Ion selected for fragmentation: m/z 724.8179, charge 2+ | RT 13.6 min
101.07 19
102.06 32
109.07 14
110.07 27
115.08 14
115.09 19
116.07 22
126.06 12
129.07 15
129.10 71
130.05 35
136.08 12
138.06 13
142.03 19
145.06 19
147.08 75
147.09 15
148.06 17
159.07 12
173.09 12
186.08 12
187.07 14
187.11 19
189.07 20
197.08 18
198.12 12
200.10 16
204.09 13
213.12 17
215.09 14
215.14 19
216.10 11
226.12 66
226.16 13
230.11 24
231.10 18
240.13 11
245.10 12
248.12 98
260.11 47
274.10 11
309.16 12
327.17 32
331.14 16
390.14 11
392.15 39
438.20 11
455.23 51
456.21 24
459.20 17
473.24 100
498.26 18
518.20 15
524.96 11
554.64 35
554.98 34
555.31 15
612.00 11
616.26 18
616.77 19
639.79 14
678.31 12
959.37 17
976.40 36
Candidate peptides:
* MGAAQGAM(ox)NQPQTQ 0.99
Formula: C56H93N19O22S2
Explained intensity: 45%
Bonds covered: 7 of 13
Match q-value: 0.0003
Species: Mus musculus
Neutral mass: 1447.621 Da
Annotated peaks: y1 (147.08); y2 (248.12); y4 (473.24); b2 (189.07); b3 (260.11); b4 (331.14); b5 (459.20); b10 (976.40); y1-H2O (129.07); y1-NH3 (130.05); y2-H2O (230.11); y2-NH3 (231.10); y4-H2O (455.23); y4-NH3 (456.21); b10-NH3 (959.37); internal GAA (200.10); internal PQT-H2O (309.16); internal PQT (327.17); internal M(ox)NQ (390.14); Q immonium (101.07)

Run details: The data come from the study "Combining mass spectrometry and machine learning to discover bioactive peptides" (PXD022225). Taxonomy: Mus musculus. The workflow contained no protease digestion step. Spectra were acquired by HCD fragmentation.